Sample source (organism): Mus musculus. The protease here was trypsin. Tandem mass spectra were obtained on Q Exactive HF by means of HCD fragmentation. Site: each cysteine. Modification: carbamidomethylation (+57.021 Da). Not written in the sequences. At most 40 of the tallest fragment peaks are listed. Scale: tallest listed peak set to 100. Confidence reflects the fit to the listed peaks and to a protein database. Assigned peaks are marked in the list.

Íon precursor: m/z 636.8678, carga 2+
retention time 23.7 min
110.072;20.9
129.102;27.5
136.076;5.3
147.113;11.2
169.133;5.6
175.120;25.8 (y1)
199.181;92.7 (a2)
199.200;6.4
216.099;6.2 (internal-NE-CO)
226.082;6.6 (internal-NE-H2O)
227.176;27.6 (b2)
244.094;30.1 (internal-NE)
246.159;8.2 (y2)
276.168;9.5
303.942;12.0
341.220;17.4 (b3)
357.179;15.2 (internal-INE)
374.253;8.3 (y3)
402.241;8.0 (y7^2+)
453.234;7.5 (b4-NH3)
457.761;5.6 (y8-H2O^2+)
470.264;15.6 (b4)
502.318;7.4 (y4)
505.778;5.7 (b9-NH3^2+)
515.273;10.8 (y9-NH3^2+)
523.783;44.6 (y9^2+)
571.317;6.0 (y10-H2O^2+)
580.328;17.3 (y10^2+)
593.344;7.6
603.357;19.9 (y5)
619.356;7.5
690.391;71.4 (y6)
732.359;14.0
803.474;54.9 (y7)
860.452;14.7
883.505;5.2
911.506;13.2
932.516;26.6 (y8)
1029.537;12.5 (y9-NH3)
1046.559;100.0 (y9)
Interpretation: LINELSTQKAR
Confidence: 0.99
Mods: none
Elemental formula: C54H97N17O18
Error: +1.0 ppm
Matched intensity: 80%
Protein match: Myosin-4 (Myh4, Q5SX39)
Position in protein: 1273-1283
Neutral mass: 1271.721 Da
Order not fixed by the main ion series: none